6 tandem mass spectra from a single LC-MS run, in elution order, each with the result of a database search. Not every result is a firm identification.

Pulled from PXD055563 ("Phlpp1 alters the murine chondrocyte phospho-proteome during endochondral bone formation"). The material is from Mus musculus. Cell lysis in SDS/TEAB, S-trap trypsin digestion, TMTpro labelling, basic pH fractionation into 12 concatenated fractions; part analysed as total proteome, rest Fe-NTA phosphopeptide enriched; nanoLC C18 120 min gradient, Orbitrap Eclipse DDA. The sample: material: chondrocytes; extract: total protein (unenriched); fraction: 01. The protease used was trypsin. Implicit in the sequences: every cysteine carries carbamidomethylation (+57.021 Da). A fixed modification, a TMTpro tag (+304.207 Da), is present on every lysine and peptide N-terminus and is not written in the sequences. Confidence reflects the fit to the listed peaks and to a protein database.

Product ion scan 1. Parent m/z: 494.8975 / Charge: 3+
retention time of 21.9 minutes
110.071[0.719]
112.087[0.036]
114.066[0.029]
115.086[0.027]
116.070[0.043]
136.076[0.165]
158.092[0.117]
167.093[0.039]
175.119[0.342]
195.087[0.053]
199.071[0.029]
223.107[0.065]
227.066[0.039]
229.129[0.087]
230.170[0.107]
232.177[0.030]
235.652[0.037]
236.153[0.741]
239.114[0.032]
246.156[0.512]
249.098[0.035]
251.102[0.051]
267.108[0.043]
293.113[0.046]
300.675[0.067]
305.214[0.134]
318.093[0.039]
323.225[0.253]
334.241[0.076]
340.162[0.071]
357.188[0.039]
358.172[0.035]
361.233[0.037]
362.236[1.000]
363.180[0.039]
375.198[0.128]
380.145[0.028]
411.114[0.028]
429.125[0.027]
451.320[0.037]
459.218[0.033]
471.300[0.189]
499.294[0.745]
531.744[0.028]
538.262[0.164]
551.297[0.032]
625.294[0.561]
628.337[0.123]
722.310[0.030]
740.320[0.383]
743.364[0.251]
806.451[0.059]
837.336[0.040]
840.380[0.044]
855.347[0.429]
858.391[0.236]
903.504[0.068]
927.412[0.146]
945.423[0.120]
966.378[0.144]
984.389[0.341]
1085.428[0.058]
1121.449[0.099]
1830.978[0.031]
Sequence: GHEDDSYEAR - almost certain, 99%
Monoisotopic mass: 1481.6707 Da
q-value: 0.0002
Ion assignments:
110.071[0.719] <imm. H>
112.087[0.036] <imm. R-NH3>
114.066[0.029] <?>
115.086[0.027] <?>
116.070[0.043] <?>
136.076[0.165] <imm. Y>
158.092[0.117] <y1-NH3>
167.093[0.039] <?>
175.119[0.342] <y1>
195.087[0.053] <?>
199.071[0.029] <?>
223.107[0.065] <int. SY-CO>
227.066[0.039] <?>
229.129[0.087] <y2-NH3>
230.170[0.107] <?>
232.177[0.030] <?>
235.652[0.037] <?>
236.153[0.741] <?>
239.114[0.032] <int. HE-CO>
246.156[0.512] <y2>
249.098[0.035] <int. HE-H2O>
251.102[0.051] <int. SY>
267.108[0.043] <int. HE>
293.113[0.046] <int. YE>
300.675[0.067] <?>
305.214[0.134] <cleaved tag>
318.093[0.039] <int. DDS>
323.225[0.253] <?>
334.241[0.076] <a1>
340.162[0.071] <?>
357.188[0.039] <y3-H2O>
358.172[0.035] <y3-NH3>
361.233[0.037] <?>
362.236[1.000] <b1>
363.180[0.039] <b4-H2O 2+>
375.198[0.128] <y3>
380.145[0.028] <int. SYE>
411.114[0.028] <?>
429.125[0.027] <?>
451.320[0.037] <?>
459.218[0.033] <?>
471.300[0.189] <a2>
499.294[0.745] <b2>
531.744[0.028] <?>
538.262[0.164] <y4>
551.297[0.032] <?>
625.294[0.561] <y5>
628.337[0.123] <b3>
722.310[0.030] <y6-H2O>
740.320[0.383] <y6>
743.364[0.251] <b4>
806.451[0.059] <?>
837.336[0.040] <y7-H2O>
840.380[0.044] <b5-H2O>
855.347[0.429] <y7>
858.391[0.236] <b5>
903.504[0.068] <?>
927.412[0.146] <b6-H2O>
945.423[0.120] <b6>
966.378[0.144] <y8-H2O>
984.389[0.341] <y8>
1085.428[0.058] <?>
1121.449[0.099] <y9>
1830.978[0.031] <?>

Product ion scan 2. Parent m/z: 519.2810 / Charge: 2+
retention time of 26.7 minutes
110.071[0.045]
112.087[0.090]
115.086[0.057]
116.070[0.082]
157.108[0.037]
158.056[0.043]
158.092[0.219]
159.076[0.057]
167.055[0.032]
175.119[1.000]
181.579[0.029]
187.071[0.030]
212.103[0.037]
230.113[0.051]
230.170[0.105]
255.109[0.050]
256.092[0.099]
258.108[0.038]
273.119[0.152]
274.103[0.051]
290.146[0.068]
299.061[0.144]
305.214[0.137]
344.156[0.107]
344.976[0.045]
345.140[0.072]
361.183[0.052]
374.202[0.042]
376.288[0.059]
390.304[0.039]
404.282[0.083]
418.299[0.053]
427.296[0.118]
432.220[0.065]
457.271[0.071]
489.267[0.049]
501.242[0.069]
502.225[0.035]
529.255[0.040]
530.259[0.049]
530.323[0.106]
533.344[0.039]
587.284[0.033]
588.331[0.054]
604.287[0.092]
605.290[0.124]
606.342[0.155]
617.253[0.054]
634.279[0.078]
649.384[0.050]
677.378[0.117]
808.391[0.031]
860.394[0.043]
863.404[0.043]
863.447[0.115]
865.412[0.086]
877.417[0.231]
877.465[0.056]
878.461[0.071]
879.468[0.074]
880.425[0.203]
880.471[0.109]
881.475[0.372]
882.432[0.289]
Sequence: VDSAADR - almost certain, 99%
Monoisotopic mass: 1036.5474 Da
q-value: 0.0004
Ion assignments:
110.071[0.045] <?>
112.087[0.090] <imm. R-NH3>
115.086[0.057] <?>
116.070[0.082] <?>
157.108[0.037] <y1-H2O>
158.056[0.043] <?>
158.092[0.219] <y1-NH3>
159.076[0.057] <?>
167.055[0.032] <?>
175.119[1.000] <y1>
181.579[0.029] <?>
187.071[0.030] <?>
212.103[0.037] <int. SAA-H2O>
230.113[0.051] <int. SAA>
230.170[0.105] <?>
255.109[0.050] <?>
256.092[0.099] <int. DSA-H2O>
258.108[0.038] <int. AAD>
273.119[0.152] <y2-NH3>
274.103[0.051] <int. DSA>
290.146[0.068] <y2>
299.061[0.144] <?>
305.214[0.137] <cleaved tag>
344.156[0.107] <y3-NH3>
344.976[0.045] <?>
345.140[0.072] <int. DSAA>
361.183[0.052] <y3>
374.202[0.042] <?>
376.288[0.059] <a1>
390.304[0.039] <?>
404.282[0.083] <b1>
418.299[0.053] <?>
427.296[0.118] <?>
432.220[0.065] <y4>
457.271[0.071] <?>
489.267[0.049] <?>
501.242[0.069] <y5-H2O>
502.225[0.035] <y5-NH3>
529.255[0.040] <?>
530.259[0.049] <?>
530.323[0.106] <?>
533.344[0.039] <?>
587.284[0.033] <?>
588.331[0.054] <b3-H2O>
604.287[0.092] <?>
605.290[0.124] <?>
606.342[0.155] <b3>
617.253[0.054] <y6-NH3>
634.279[0.078] <y6>
649.384[0.050] <a4>
677.378[0.117] <b4>
808.391[0.031] <?>
860.394[0.043] <?>
863.404[0.043] <?>
863.447[0.115] <b6>
865.412[0.086] <?>
877.417[0.231] <?>
877.465[0.056] <?>
878.461[0.071] <?>
879.468[0.074] <?>
880.425[0.203] <?>
880.471[0.109] <?>
881.475[0.372] <?>
882.432[0.289] <?>

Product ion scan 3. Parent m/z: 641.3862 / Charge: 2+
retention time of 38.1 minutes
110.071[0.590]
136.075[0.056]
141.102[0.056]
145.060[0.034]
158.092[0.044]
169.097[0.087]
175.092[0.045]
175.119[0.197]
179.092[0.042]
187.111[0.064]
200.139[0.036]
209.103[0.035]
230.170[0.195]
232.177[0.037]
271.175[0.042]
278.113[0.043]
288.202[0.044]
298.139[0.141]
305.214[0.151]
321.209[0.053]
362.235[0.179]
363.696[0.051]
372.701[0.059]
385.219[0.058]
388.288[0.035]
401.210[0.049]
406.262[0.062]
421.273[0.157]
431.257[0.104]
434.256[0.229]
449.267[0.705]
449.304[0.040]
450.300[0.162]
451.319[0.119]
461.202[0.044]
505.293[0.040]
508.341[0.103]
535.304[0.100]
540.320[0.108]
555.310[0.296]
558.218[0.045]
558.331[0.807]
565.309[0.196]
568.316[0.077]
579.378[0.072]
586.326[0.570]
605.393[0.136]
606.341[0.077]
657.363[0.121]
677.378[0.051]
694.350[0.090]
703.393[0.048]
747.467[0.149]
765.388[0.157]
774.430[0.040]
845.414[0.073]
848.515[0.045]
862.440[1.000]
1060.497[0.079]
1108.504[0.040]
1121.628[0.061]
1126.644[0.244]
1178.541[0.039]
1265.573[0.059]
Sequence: ETPAAGK - about even, 60%
Ion assignments:
110.071[0.590] <?>
136.075[0.056] <?>
141.102[0.056] <?>
145.060[0.034] <?>
158.092[0.044] <?>
169.097[0.087] <?>
175.092[0.045] <?>
175.119[0.197] <?>
179.092[0.042] <?>
187.111[0.064] <?>
200.139[0.036] <?>
209.103[0.035] <?>
230.170[0.195] <?>
232.177[0.037] <?>
271.175[0.042] <?>
278.113[0.043] <?>
288.202[0.044] <?>
298.139[0.141] <?>
305.214[0.151] <cleaved tag>
321.209[0.053] <?>
362.235[0.179] <?>
363.696[0.051] <?>
372.701[0.059] <?>
385.219[0.058] <?>
388.288[0.035] <?>
401.210[0.049] <?>
406.262[0.062] <a1>
421.273[0.157] <?>
431.257[0.104] <?>
434.256[0.229] <b1>
449.267[0.705] <?>
449.304[0.040] <?>
450.300[0.162] <?>
451.319[0.119] <y1>
461.202[0.044] <?>
505.293[0.040] <?>
508.341[0.103] <y2>
535.304[0.100] <b2>
540.320[0.108] <?>
555.310[0.296] <?>
558.218[0.045] <?>
558.331[0.807] <?>
565.309[0.196] <?>
568.316[0.077] <?>
579.378[0.072] <y3>
586.326[0.570] <?>
605.393[0.136] <?>
606.341[0.077] <?>
657.363[0.121] <?>
677.378[0.051] <?>
694.350[0.090] <?>
703.393[0.048] <b4>
747.467[0.149] <y5>
765.388[0.157] <?>
774.430[0.040] <b5>
845.414[0.073] <?>
848.515[0.045] <y6>
862.440[1.000] <?>
1060.497[0.079] <?>
1108.504[0.040] <?>
1121.628[0.061] <?>
1126.644[0.244] <?>
1178.541[0.039] <?>
1265.573[0.059] <?>

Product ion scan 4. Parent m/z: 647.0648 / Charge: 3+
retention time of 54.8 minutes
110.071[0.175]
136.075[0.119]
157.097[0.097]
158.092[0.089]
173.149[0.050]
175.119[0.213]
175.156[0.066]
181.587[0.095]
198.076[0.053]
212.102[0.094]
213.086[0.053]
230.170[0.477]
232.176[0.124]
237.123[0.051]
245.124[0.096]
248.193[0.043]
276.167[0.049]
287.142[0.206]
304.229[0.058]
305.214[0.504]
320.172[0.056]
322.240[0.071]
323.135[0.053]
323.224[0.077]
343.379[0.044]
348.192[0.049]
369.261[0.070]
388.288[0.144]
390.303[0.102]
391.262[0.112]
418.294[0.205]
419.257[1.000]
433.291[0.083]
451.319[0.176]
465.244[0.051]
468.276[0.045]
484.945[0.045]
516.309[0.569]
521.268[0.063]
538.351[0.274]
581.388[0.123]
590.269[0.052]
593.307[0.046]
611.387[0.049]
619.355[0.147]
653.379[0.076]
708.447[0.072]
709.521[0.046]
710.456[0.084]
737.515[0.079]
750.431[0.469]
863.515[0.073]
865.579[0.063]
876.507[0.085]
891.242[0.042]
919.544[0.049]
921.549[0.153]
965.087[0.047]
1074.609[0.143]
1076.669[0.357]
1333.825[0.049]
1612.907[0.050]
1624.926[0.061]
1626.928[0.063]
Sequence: KQPNLPDSK - almost certain, 99%
Monoisotopic mass: 1938.1720 Da
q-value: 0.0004
Ion assignments:
110.071[0.175] <?>
136.075[0.119] <?>
157.097[0.097] <?>
158.092[0.089] <?>
173.149[0.050] <?>
175.119[0.213] <?>
175.156[0.066] <?>
181.587[0.095] <?>
198.076[0.053] <?>
212.102[0.094] <?>
213.086[0.053] <?>
230.170[0.477] <?>
232.176[0.124] <?>
237.123[0.051] <?>
245.124[0.096] <?>
248.193[0.043] <?>
276.167[0.049] <?>
287.142[0.206] <?>
304.229[0.058] <?>
305.214[0.504] <cleaved tag>
320.172[0.056] <?>
322.240[0.071] <?>
323.135[0.053] <?>
323.224[0.077] <?>
343.379[0.044] <?>
348.192[0.049] <?>
369.261[0.070] <b1 2+>
388.288[0.144] <?>
390.303[0.102] <?>
391.262[0.112] <?>
418.294[0.205] <?>
419.257[1.000] <?>
433.291[0.083] <b2 2+>
451.319[0.176] <y1>
465.244[0.051] <?>
468.276[0.045] <?>
484.945[0.045] <?>
516.309[0.569] <?>
521.268[0.063] <?>
538.351[0.274] <y2>
581.388[0.123] <?>
590.269[0.052] <?>
593.307[0.046] <?>
611.387[0.049] <?>
619.355[0.147] <?>
653.379[0.076] <y3>
708.447[0.072] <?>
709.521[0.046] <a1>
710.456[0.084] <?>
737.515[0.079] <b1>
750.431[0.469] <y4>
863.515[0.073] <y5>
865.579[0.063] <b2>
876.507[0.085] <?>
891.242[0.042] <?>
919.544[0.049] <?>
921.549[0.153] <?>
965.087[0.047] <?>
1074.609[0.143] <y7>
1076.669[0.357] <b4>
1333.825[0.049] <?>
1612.907[0.050] <?>
1624.926[0.061] <?>
1626.928[0.063] <?>

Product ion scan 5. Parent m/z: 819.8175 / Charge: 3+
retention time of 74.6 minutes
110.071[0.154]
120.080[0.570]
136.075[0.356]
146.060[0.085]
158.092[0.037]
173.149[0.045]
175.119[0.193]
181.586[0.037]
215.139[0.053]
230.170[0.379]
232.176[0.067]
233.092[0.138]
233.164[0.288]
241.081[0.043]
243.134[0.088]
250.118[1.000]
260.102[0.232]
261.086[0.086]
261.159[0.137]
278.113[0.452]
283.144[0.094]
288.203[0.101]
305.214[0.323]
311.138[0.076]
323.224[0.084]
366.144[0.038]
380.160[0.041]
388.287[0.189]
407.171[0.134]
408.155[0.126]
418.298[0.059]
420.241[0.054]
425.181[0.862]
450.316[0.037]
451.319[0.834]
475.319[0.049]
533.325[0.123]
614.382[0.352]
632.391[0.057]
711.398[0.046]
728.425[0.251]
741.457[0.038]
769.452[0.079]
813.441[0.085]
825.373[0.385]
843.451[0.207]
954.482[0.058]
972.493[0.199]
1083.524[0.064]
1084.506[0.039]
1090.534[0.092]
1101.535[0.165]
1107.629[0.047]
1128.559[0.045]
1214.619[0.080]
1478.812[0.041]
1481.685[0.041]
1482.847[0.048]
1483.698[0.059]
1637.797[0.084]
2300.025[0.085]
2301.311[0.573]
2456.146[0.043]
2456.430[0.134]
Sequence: KLEELEKEEELR - highly likely, 90%
Monoisotopic mass: 2456.4308 Da
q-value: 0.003
Ion assignments:
110.071[0.154] <?>
120.080[0.570] <?>
136.075[0.356] <?>
146.060[0.085] <?>
158.092[0.037] <y1-NH3>
173.149[0.045] <?>
175.119[0.193] <y1>
181.586[0.037] <?>
215.139[0.053] <?>
230.170[0.379] <?>
232.176[0.067] <?>
233.092[0.138] <?>
233.164[0.288] <?>
241.081[0.043] <?>
243.134[0.088] <?>
250.118[1.000] <?>
260.102[0.232] <?>
261.086[0.086] <?>
261.159[0.137] <?>
278.113[0.452] <?>
283.144[0.094] <?>
288.203[0.101] <y2>
305.214[0.323] <cleaved tag>
311.138[0.076] <?>
323.224[0.084] <?>
366.144[0.038] <?>
380.160[0.041] <?>
388.287[0.189] <?>
407.171[0.134] <?>
408.155[0.126] <?>
418.298[0.059] <?>
420.241[0.054] <?>
425.181[0.862] <?>
450.316[0.037] <?>
451.319[0.834] <?>
475.319[0.049] <?>
533.325[0.123] <?>
614.382[0.352] <?>
632.391[0.057] <?>
711.398[0.046] <?>
728.425[0.251] <?>
741.457[0.038] <?>
769.452[0.079] <?>
813.441[0.085] <?>
825.373[0.385] <?>
843.451[0.207] <?>
954.482[0.058] <?>
972.493[0.199] <?>
1083.524[0.064] <?>
1084.506[0.039] <?>
1090.534[0.092] <?>
1101.535[0.165] <?>
1107.629[0.047] <y6>
1128.559[0.045] <?>
1214.619[0.080] <?>
1478.812[0.041] <y9>
1481.685[0.041] <?>
1482.847[0.048] <?>
1483.698[0.059] <?>
1637.797[0.084] <?>
2300.025[0.085] <?>
2301.311[0.573] <?>
2456.146[0.043] <?>
2456.430[0.134] <?>

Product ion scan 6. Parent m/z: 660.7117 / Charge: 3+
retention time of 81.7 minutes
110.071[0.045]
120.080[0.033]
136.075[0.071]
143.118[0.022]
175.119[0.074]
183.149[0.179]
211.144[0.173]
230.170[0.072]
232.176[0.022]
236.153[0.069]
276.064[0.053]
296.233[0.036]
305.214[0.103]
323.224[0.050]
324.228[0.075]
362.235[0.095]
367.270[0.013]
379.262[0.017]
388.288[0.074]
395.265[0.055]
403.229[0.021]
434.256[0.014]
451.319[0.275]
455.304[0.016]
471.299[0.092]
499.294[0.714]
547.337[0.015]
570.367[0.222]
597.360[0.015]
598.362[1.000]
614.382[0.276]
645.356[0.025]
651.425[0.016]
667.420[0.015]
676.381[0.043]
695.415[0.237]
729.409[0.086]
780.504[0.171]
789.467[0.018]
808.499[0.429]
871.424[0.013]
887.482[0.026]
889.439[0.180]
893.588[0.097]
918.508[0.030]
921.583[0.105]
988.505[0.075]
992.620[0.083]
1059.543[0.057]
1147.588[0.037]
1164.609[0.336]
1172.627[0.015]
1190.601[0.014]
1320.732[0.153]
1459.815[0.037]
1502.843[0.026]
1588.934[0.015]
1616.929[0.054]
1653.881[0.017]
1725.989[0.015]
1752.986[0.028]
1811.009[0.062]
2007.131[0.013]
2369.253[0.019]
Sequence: GHVPLIAVCDYK - almost certain, 99%
Monoisotopic mass: 1979.1159 Da
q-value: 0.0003
Ion assignments:
110.071[0.045] <imm. H>
120.080[0.033] <?>
136.075[0.071] <imm. Y>
143.118[0.022] <?>
175.119[0.074] <?>
183.149[0.179] <int. PL-CO>
211.144[0.173] <int. PL>
230.170[0.072] <?>
232.176[0.022] <?>
236.153[0.069] <?>
276.064[0.053] <int. CD>
296.233[0.036] <?>
305.214[0.103] <cleaved tag>
323.224[0.050] <?>
324.228[0.075] <int. PLI>
362.235[0.095] <b1>
367.270[0.013] <?>
379.262[0.017] <?>
388.288[0.074] <?>
395.265[0.055] <int. PLIA>
403.229[0.021] <?>
434.256[0.014] <?>
451.319[0.275] <y1>
455.304[0.016] <?>
471.299[0.092] <a2>
499.294[0.714] <b2>
547.337[0.015] <?>
570.367[0.222] <a3>
597.360[0.015] <y2-NH3>
598.362[1.000] <b3>
614.382[0.276] <y2>
645.356[0.025] <?>
651.425[0.016] <?>
667.420[0.015] <a4>
676.381[0.043] <?>
695.415[0.237] <b4>
729.409[0.086] <y3>
780.504[0.171] <a5>
789.467[0.018] <?>
808.499[0.429] <b5>
871.424[0.013] <y4-H2O>
887.482[0.026] <?>
889.439[0.180] <y4>
893.588[0.097] <a6>
918.508[0.030] <?>
921.583[0.105] <b6>
988.505[0.075] <y5>
992.620[0.083] <b7>
1059.543[0.057] <y6>
1147.588[0.037] <?>
1164.609[0.336] <?>
1172.627[0.015] <y7>
1190.601[0.014] <?>
1320.732[0.153] <?>
1459.815[0.037] <?>
1502.843[0.026] <?>
1588.934[0.015] <?>
1616.929[0.054] <?>
1653.881[0.017] <?>
1725.989[0.015] <?>
1752.986[0.028] <?>
1811.009[0.062] <?>
2007.131[0.013] <?>
2369.253[0.019] <?>